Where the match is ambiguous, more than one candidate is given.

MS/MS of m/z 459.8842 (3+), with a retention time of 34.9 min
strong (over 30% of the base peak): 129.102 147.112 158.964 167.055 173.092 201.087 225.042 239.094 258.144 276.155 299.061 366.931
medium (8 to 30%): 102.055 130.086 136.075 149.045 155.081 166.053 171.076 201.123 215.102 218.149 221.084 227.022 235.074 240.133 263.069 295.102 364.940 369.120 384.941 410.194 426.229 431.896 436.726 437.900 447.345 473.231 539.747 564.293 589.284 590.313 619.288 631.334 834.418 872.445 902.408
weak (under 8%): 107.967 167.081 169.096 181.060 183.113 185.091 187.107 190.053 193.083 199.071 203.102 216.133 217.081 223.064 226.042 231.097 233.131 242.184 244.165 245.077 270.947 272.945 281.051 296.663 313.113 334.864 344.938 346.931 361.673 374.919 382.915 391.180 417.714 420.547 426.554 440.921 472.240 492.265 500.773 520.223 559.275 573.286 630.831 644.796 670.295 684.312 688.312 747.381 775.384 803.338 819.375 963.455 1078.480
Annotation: 147.112 is y1 | 276.155 is y2 | 391.180 is y3 | 520.223 is y4 | 619.288 is y5 | 747.381 is y6 | 834.418 is y7 | 417.714 is y7^2 | 963.455 is y8 | 1078.480 is y9 | 539.747 is y9^2 | 589.284 is y10^2 | 201.087 is b2 | 129.102 is y1-18 | 130.086 is y1-17 | 258.144 is y2-18 | 473.231 is y8-18^2 | 644.796 is y11-18^2 | 173.092 is a2 | 472.240 is internal KVED | 102.055 is imm E
Proposed peptide: AEVDESKVEDEK (99%)
PTMs: none
Elemental formula: C56H92N14O26
Calculated monoisotopic mass: 1376.6307 Da
Precursor mass error: +0.0 ppm
Observed mass: 1376.631 Da
Stretches of unproven order: A1-E2

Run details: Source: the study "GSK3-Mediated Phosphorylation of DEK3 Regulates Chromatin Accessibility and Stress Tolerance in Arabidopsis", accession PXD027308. The biological material was derived from Arabidopsis thaliana. Conditions of this sample: material: seedling nuclei; time: 10 days old; genotype: DEK3 T313D-GFP (phospho-mimic); treatment: GFP immunoprecipitation; extract: anti-GFP pull-down of cross-linked nuclear extract. The peptides come from proteins digested with trypsin. Acquired on Q Exactive with HCD.